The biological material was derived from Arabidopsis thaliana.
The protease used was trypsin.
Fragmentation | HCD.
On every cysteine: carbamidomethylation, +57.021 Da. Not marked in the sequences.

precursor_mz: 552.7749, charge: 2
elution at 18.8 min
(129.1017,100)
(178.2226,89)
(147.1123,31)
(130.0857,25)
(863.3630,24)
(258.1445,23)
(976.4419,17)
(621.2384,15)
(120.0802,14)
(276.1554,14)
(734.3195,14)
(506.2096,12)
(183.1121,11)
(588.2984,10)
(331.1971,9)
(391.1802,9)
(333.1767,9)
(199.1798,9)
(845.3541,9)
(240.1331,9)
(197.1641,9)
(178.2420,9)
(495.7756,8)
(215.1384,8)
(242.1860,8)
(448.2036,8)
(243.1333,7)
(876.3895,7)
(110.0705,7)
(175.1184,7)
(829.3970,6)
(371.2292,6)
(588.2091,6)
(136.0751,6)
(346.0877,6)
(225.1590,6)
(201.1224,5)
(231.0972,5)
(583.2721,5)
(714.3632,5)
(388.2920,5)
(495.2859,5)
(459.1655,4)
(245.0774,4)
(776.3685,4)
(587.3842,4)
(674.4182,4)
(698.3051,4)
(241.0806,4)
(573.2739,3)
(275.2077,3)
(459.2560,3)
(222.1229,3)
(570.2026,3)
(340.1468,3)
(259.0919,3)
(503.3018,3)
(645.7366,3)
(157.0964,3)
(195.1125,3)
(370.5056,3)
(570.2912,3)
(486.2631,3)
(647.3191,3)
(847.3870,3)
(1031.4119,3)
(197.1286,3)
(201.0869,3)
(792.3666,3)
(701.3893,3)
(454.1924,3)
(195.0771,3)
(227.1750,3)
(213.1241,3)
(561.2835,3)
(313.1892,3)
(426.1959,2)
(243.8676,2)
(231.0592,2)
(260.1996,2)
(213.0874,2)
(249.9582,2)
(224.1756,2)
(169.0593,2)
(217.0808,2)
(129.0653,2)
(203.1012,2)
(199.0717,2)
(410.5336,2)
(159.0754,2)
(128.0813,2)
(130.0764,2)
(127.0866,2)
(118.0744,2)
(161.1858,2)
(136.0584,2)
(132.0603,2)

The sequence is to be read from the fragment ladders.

With a charge of 2+, the precursor at m/z 552.7749 amounts to 1103.535 Da as a neutral molecule.

y ladder (C-terminus first), start = water + proton (19.018):
y1 147.1123: +128.0945 = K
y2 276.1554: +129.0431 = tentatively E
y3 391.1802: +115.0248 = D
y4 506.2096: +115.0294 = D
y5 621.2384: +115.0288 = D
y6 734.3195: +113.0811 = L/I
y7 863.3630: +129.0435 = E
y8 976.4419: +113.0789 = L/I
Remainder from the last y ion to MH+: 128.10 = K

With a proton (1.007) as the starting point, the b ladder from the N-terminus reads:
b2 242.1860: +241.1787 = a gap consistent with K + L/I
b3 371.2292: +129.0432 = E
b ion 714.3632: +343.1340 = a stretch of undetermined residues
b ion 829.3970: +115.0338 = D
Remaining mass between the last b ion and MH+ - H2O: 257.13 = a gap consistent with A + W, or E + K, or R + T

Sequence with mass gaps: KLELDDD(129.0431 Da)K. Leu and Ile weigh the same, so both are written L.

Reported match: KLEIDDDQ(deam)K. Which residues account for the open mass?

The gap of 129.0431 is Q(deam), calculated 129.043.
Whole peptide: calculated 1103.535 Da, measured 1103.535.

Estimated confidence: secure, 99%
Peak annotations:
* 147.1123 = y1
* 276.1554 = y2
* 391.1802 = y3
* 506.2096 = y4
* 621.2384 = y5
* 734.3195 = y6
* 863.3630 = y7
* 976.4419 = y8
* 242.1860 = b2
* 371.2292 = b3
* 714.3632 = b6
* 829.3970 = b7
* 129.1017 = y1-H2O
* 130.0857 = y1-NH3
* 258.1445 = y2-H2O
* 845.3541 = y7-H2O
* 224.1756 = b2-H2O
* 225.1590 = b2-NH3
* 346.0877 = internal DDD